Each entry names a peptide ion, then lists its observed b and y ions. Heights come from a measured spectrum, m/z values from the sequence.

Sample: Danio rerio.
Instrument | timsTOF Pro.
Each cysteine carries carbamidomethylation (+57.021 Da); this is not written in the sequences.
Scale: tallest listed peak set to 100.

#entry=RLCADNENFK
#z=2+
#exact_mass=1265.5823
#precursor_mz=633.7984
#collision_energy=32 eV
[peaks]
(270.192 23%) = b2
(294.181 44%) = y2
(408.224 5%) = y3
(430.223 21%) = b3
(501.260 22%) = b4
(537.267 19%) = y4
(616.287 45%) = b5
(651.310 18%) = y5
(730.330 100%) = b6
(766.337 24%) = y6
(837.374 9%) = y7
(859.373 56%) = b7
(973.416 34%) = b8
(1120.484 9%) = b9

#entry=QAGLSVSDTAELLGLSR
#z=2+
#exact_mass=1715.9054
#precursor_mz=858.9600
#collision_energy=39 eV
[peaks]
(200.103 83%) = b2
(257.124 13%) = b3
(262.151 52%) = y2
(370.208 76%) = b4
(375.235 100%) = y3
(432.257 57%) = y4
(457.241 94%) = b5
(545.341 46%) = y5
(556.309 83%) = b6
(643.341 48%) = b7
(658.425 56%) = y6
(758.368 36%) = b8
(787.467 56%) = y7
(858.504 48%) = y8
(859.416 80%) = b9
(930.453 24%) = b10
(959.552 12%) = y9
(1059.495 9%) = b11
(1074.579 9%) = y10
(1161.611 23%) = y11
(1172.579 24%) = b12
(1260.679 22%) = y12
(1347.711 11%) = y13

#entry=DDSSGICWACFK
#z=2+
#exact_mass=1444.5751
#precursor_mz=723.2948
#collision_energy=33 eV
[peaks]
(231.061 47%) = b2
(294.181 43%) = y2
(318.093 23%) = b3
(405.125 38%) = b4
(454.212 58%) = y3
(462.147 100%) = b5
(525.249 72%) = y4
(575.231 50%) = b6
(711.328 88%) = y5
(735.261 6%) = b7
(871.359 69%) = y6
(921.341 39%) = b8
(984.443 26%) = y7
(992.378 38%) = b9
(1041.464 23%) = y8
(1128.496 15%) = y9
(1215.529 23%) = y10

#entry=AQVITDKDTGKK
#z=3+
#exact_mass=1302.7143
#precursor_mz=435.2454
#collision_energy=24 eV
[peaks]
(200.103 34%) = b2
(275.208 20%) = y2
(299.171 24%) = b3
(332.229 20%) = y3
(338.703 28%) = y6^2
(396.217 20%) = y7^2
(412.255 15%) = b4
(433.277 37%) = y4
(446.740 100%) = y8^2
(503.282 42%) = y9^2
(513.303 16%) = b5
(548.304 41%) = y5
(552.817 86%) = y10^2
(616.846 18%) = y11^2
(628.330 17%) = b6
(676.399 52%) = y6
(791.426 14%) = y7
(871.452 11%) = b8
(892.473 49%) = y8
(972.500 4%) = b9
(1005.557 8%) = y9